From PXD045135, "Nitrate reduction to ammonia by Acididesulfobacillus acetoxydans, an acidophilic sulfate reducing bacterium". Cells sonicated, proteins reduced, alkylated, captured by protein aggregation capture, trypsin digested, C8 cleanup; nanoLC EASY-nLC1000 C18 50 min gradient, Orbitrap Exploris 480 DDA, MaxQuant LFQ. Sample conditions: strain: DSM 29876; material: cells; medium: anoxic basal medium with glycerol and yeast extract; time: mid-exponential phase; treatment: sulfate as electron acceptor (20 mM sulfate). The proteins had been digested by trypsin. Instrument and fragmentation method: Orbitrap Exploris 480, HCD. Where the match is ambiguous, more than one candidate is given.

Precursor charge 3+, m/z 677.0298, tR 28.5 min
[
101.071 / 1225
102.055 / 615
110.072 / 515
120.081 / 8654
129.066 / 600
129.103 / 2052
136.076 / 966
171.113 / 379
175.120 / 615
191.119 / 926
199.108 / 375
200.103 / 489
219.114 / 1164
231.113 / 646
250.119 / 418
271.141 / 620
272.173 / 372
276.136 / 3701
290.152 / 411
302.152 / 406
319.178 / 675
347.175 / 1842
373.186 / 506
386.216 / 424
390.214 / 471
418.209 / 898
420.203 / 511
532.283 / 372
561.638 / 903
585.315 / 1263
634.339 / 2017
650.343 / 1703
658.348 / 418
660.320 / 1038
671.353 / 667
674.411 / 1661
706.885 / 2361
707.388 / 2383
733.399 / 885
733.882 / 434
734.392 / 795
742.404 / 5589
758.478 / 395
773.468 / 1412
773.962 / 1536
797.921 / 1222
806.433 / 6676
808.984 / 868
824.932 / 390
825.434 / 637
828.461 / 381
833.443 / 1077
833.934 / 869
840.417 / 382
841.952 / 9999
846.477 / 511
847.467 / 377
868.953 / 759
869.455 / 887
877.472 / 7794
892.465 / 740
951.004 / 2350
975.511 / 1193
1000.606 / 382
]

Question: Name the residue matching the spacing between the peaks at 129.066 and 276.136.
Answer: Delta = 147.070; match: phenylalanine (F) (residue mass 147.068).

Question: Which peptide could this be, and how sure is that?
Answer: GAFAAQALWQKWRENPR (prob. 99%)

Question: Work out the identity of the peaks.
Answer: 841.952 = y13^2+, 120.081 = Imm-F, 877.472 = y14^2+, 806.433 = y12^2+, 742.404 = y11^2+, 276.136 = b3, 707.388 = y10^2+ iso1, 706.885 = y10^2+, 951.004 = y15^2+, 634.339 = y15^3+, 347.175 = b4, 650.343 = y9^2+, 585.315 = y14^3+, 101.071 = a2, 797.921 = y12-17^2+, 219.114 = AF internal, 833.443 = y13-17^2+, 191.119 = AF-28 internal, 418.209 = b5, 869.455 = y14-17^2+ iso1, 733.399 = y11-18^2+, 868.953 = y14-17^2+, 319.178 = a4, 271.141 = AAQ internal, 102.055 = Imm-E, 175.120 = y1, 129.066 = b2, 200.103 = AQ internal, 390.214 = a5, 386.216 = y3, 290.152 = AFA internal, 840.417 = y6-17, 272.173 = y2